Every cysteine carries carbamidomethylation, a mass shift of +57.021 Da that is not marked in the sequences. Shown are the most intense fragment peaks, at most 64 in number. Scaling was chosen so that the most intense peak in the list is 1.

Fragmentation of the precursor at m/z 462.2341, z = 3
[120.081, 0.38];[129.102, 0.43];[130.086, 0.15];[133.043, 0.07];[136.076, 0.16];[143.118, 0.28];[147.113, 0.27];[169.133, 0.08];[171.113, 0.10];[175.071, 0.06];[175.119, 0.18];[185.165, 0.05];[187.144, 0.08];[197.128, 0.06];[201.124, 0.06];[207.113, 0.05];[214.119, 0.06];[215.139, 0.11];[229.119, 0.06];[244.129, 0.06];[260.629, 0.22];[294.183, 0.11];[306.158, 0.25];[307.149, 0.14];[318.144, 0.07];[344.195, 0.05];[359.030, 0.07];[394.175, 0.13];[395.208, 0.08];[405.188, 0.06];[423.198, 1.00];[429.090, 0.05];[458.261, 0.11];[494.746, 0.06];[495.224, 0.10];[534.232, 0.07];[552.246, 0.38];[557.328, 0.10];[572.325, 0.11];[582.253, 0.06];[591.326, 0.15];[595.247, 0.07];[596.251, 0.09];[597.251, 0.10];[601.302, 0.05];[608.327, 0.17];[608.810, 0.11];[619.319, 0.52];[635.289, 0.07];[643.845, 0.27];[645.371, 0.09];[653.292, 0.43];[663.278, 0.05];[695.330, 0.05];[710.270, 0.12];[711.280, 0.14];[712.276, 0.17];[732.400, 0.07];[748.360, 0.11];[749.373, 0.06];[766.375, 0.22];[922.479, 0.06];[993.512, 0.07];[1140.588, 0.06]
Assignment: HN[Deamidated]GIPVLTGTSCK (95%)
Modifications: deamidation on N2
Chemical formula: C58H97N17O20S
Error: -0.9 ppm
Matched intensity: 56%
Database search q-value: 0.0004
Species: Dicentrarchus labrax
Peak identities: y1-H2O 129.102, y1-NH3 130.086, imm(C(cam)) 133.043, internal GI-CO 143.118, y1 147.113, internal PV-CO 169.133, internal GI 171.113, internal LT-CO 187.144, internal PV 197.128, internal LT 215.139, b5²⁺ 260.629, y6-H2O²⁺ 318.144, y3 394.175, b4-H2O 405.188, b4 423.198, y4 495.224, y5-H2O 534.232, y5 552.246, a6 591.326, b6 619.319, y6 653.292, b7 732.400, y7-H2O 748.360, y7 766.375

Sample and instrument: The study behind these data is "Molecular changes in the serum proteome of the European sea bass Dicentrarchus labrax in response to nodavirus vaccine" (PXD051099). In terms of species, the sample is from Dicentrarchus labrax. Recorded for this sample: material: blood serum. Digestion enzyme: trypsin. Mass spectrometer used: Orbitrap Exploris 480.